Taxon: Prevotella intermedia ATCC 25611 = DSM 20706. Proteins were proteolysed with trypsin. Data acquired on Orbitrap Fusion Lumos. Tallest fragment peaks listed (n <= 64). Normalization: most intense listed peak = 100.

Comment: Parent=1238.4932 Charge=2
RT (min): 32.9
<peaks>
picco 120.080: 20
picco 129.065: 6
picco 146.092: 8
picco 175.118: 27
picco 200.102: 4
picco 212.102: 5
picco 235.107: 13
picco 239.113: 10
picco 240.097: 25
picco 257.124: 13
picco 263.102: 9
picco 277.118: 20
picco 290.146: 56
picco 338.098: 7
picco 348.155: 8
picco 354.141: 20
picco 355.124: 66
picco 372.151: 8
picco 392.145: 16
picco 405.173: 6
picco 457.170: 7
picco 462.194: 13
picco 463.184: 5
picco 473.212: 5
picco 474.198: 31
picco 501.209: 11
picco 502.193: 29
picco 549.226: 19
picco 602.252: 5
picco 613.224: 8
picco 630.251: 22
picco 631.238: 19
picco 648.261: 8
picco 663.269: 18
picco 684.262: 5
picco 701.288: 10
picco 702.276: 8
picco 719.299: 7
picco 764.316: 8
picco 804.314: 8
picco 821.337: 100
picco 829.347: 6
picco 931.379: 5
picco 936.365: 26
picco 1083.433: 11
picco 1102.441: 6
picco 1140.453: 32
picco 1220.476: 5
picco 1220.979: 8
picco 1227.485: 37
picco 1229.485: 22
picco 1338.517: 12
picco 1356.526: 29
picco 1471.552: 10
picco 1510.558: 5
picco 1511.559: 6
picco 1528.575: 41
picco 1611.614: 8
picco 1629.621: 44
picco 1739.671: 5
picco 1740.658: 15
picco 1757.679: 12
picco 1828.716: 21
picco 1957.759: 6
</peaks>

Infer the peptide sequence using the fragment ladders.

Taking the precursor at m/z 1238.4932 with its charge of 2+, we get a neutral mass of 2474.972 Da.

y ladder as read from the C-terminus, with water plus a proton (19.018) as the base:
y1 175.118: +156.100 = R
y2 290.146: +115.028 = D
y3 405.173: +115.027 = D
y4 462.194: +57.021 = G
y5 549.226: +87.032 = S
y6 663.269: +114.043 = N
y7 764.316: +101.047 = T
y8 821.337: +57.021 = G
y9 936.365: +115.028 = D
y10 1083.433: +147.068 = F
y11 1140.453: +57.020 = G
y12 1227.485: +87.032 = S
y13 1356.526: +129.041 = E
y14 1471.552: +115.026 = D
y15 1528.575: +57.023 = G
y16 1629.621: +101.046 = T
y17 1757.679: +128.058 = Q
y18 1828.716: +71.037 = A
y19 1957.759: +129.043 = E
Between the last y ion and the whole peptide (MH+): 518.22 = a stretch that the mass alone does not identify

b series read N-terminus first; origin at a proton (1.007):
b2 257.124: +256.117 = possibly Q + Q
b3 372.151: +115.027 = D
b5 648.261: +276.110 = possibly E + F
b6 719.299: +71.038 = A

b 372.151 plus y 1957.759 differs from the neutral mass plus two protons by 147.08 = F

Result: (256.117 Da)DFEAQTGDESGFDGTNSGDDR, incomplete where a mass is shown.

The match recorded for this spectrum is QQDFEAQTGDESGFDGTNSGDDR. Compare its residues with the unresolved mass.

256.117 Da is QQ, whose residues add up to 256.117.
Peptide mass: 2474.969 Da (calculated).

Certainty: confident, 99%
Matched peaks: {"120.08": "immonium F", "175.12": "y1", "200.10": "internal AQ", "235.11": "internal DF-CO", "239.11": "b2-H2O", "240.10": "b2-NH3", "257.12": "b2", "263.10": "internal DF", "277.12": "internal FE", "290.15": "y2", "348.16": "internal FEA", "354.14": "b3-H2O", "355.12": "b3-NH3", "372.15": "b3", "392.15": "internal DFE", "405.17": "y3", "462.19": "y4", "463.18": "internal DFEA", "501.21": "b4-H2O", "502.19": "b4-NH3", "549.23": "y5", "630.25": "b5-H2O", "631.24": "b5-NH3", "648.26": "b5", "663.27": "y6", "701.29": "b6-H2O", "702.28": "b6-NH3", "719.30": "b6", "764.32": "y7", "804.31": "y8-NH3", "821.34": "y8", "829.35": "b7-H2O", "931.38": "b8-NH3", "936.37": "y9", "1083.43": "y10", "1102.44": "b10-H2O", "1140.45": "y11", "1227.49": "y12", "1229.49": "prec-H2O++", "1338.52": "y13-H2O", "1356.53": "y13", "1471.55": "y14", "1510.56": "y15-H2O", "1511.56": "y15-NH3", "1528.58": "y15", "1611.61": "y16-H2O", "1629.62": "y16", "1739.67": "y17-H2O", "1740.66": "y17-NH3", "1757.68": "y17", "1828.72": "y18", "1957.76": "y19"}